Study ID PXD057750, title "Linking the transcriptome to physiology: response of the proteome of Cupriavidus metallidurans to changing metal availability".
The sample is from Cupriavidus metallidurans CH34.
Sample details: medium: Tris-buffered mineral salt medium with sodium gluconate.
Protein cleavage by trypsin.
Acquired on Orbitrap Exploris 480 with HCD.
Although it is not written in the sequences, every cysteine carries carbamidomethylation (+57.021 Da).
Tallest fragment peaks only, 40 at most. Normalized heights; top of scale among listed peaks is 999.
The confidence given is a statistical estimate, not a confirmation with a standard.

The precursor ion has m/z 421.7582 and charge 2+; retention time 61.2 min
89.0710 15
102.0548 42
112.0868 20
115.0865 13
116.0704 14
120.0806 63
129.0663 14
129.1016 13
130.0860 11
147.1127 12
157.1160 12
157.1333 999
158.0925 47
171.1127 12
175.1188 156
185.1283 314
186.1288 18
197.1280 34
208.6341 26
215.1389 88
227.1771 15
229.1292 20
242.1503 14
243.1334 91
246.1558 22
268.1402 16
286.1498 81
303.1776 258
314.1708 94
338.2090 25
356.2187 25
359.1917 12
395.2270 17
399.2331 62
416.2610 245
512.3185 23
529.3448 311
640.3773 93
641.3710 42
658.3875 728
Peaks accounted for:
- y(1), 175.1188
- y(2), 246.1558
- y(3), 303.1776
- y(4), 416.2610
- y(4)++, 208.6341
- y(5), 529.3448
- y(6), 658.3875
- b(2), 185.1283
- b(3), 314.1708
- y(1)-NH3, 158.0925
- y(2)-NH3, 229.1292
- y(3)-NH3, 286.1498
- y(4)-NH3, 399.2331
- y(5)-NH3, 512.3185
- y(6)-H2O, 640.3773
- a(2), 157.1333
- int GA, 129.0663
- int LG, 171.1127
- int IE-CO, 215.1389
- int LL, 227.1771
- int LGA, 242.1503
- int IE, 243.1334
- int IEL-H2O, 338.2090
- int IEL, 356.2187
- imm. E, 102.0548
- imm. R-NH3, 112.0868
Peptide: AIELLGAR, probability 99%
Modified residues: none
Monoisotopic mass: 841.5022 Da
Mass error: -0.4 ppm
Explained intensity: 93%
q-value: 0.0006
Measured neutral mass: 841.502 Da